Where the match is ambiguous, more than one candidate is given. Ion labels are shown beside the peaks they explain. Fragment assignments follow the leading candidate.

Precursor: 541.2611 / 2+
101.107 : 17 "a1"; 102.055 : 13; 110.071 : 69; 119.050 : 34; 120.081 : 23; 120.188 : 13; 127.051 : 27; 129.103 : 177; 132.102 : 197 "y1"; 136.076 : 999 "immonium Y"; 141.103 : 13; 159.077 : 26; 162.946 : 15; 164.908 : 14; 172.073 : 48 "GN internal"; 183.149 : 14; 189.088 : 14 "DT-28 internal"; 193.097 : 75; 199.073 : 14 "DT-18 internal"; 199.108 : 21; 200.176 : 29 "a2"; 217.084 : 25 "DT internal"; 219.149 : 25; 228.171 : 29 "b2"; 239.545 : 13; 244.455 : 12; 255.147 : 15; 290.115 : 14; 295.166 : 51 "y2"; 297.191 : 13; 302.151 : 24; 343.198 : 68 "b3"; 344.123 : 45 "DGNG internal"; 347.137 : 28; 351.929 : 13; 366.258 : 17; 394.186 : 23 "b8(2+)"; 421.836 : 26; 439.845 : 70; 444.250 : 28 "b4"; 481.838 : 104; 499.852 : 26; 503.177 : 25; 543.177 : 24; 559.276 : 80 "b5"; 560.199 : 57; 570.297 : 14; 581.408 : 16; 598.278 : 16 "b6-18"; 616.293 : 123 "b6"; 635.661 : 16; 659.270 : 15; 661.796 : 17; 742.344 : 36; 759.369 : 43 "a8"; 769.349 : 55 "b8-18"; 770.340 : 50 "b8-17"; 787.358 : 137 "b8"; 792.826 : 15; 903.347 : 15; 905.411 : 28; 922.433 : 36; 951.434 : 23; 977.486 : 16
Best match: KVDTDGNGYI
Confidence in the match: confident
Modified residues: none | Chemical formula: C46H72N12O18 | Calculated monoisotopic mass: 1080.5088 Da | Error: -1.0 ppm | Share of listed intensity explained: 62% | Bond coverage: 7 of 9 | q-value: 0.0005 | Neutral mass: 1080.508 Da | Order taken from the database: K1-V2, N7-G8

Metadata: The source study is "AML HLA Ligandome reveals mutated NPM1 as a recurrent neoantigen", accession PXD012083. Taxonomy: Homo sapiens. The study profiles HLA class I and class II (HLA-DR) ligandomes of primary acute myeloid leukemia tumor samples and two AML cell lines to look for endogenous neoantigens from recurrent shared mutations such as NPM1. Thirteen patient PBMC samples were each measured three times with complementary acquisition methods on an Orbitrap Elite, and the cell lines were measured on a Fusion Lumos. The sample: material: peripheral blood mononuclear cells; clinical group: acute myeloid leukemia; extract: HLA-bound peptides (immunoprecipitation). Digestion enzyme: none used. Frag. method: HCD.